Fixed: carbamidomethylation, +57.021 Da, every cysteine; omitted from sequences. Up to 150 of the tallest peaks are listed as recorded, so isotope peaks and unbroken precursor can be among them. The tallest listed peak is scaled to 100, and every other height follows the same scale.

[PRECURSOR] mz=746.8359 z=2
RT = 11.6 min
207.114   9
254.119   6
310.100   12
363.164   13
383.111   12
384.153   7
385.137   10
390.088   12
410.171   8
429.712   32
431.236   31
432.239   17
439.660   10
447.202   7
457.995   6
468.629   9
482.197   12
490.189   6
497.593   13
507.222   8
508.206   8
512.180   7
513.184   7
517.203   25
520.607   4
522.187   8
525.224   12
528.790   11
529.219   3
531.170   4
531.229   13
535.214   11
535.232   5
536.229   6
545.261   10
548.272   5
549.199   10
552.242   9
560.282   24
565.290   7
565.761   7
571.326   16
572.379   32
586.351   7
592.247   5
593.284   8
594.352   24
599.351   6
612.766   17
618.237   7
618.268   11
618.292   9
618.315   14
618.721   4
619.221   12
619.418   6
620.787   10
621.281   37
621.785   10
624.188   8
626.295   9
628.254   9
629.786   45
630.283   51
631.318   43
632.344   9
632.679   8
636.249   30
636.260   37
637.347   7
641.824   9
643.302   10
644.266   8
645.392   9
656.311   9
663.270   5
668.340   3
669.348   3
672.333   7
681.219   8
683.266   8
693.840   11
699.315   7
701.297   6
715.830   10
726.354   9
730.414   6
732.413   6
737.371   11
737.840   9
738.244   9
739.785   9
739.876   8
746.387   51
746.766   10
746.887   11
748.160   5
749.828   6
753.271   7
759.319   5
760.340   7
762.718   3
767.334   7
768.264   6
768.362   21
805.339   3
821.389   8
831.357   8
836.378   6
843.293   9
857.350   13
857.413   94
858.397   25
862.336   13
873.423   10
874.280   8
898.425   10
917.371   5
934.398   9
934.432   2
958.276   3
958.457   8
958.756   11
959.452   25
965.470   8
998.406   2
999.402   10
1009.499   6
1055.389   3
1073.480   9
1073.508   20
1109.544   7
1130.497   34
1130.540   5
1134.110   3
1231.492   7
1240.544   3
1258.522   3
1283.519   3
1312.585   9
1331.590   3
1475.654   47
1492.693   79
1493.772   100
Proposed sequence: YAQGDTPEAEQQR
Posterior probability: 99%
Modifications: none | Monoisotopic mass: 1491.6590 Da | Error: -1.2 ppm | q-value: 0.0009 | From protein: Phosphonates-binding protein (CCNA_00367, A0A0H3C4D8) | Residues: 257-269 | Organism: Caulobacter vibrioides | Measured neutral mass: 1491.657 Da | Specificity: one end was not made by the enzyme | Stretches of unproven order: Y1-A2, P7-E8, Q11-R13
Assignments: [(207.114, "a2"), (363.164, "b3"), (431.236, "y3"), (432.239, "y3+i"), (507.222, "a5"), (517.203, "b5-H2O"), (535.214, "b5"), (560.282, "y4"), (565.761, "y10^2"), (620.787, "y11-H2O^2"), (621.281, "y11-NH3^2"), (621.785, "y11-NH3^2+i"), (629.786, "y11^2"), (630.283, "y11^2+i"), (631.318, "y5"), (636.260, "b6"), (656.311, "y12-H2O^2"), (737.840, "precursor-H2O^2"), (857.413, "y7"), (958.457, "y8"), (1073.480, "y9"), (1130.497, "y10"), (1240.544, "y11-H2O"), (1312.585, "y12-NH3")]

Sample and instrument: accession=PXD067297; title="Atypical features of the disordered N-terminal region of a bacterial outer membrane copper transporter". The sample comes from Caulobacter vibrioides NA1000. Caulobacter vibrioides strains with mutated or truncated PcoB (outer membrane copper transporter) and PcoA were compared by proteomics of periplasmic/outer membrane fractions. The study asks how the PcoB N-terminal domain affects PcoA and PcoB abundance and stability. The sample: strain: NA1000; medium: PYE. Peptides were produced with trypsin as the protease. The experiment used timsTOF Pro as its mass spectrometer.